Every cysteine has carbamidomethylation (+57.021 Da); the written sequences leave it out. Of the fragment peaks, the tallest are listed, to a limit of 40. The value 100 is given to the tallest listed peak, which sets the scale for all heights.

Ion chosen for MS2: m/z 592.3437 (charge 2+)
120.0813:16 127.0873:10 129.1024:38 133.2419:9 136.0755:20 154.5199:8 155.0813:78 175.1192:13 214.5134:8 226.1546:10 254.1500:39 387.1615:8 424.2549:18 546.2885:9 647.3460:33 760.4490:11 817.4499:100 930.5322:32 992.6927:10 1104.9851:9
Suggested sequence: (+26)-AGVIGLTQTAAR
Estimated probability: 90%
Competing matches: nothing close
Modified residues: an acetaldehyde adduct on the N-terminus; Theoretical neutral mass: 1182.6721 Da; Error: +0.7 ppm; Protein match: (3R)-3-hydroxyacyl-CoA dehydrogenase (HSD17B8, Q92506); Organism: Homo sapiens; Neutral mass: 1182.673 Da; Residues whose order the peaks leave open: A1-G2, T7-A11
Peak annotations: y_8 817.4499, b_2 155.0813, b_3 254.1500, y_6 647.3460, y_9 930.5322, b_5 424.2549, y_1 175.1192, a_2 127.0873, a_3 226.1546

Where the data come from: Sample species: Homo sapiens. Experimental condition: run type: fraction series; material: kidney cortex biopsy, pooled; fraction: gel slice 18. Cleaved with trypsin. The data come from Q Exactive HF.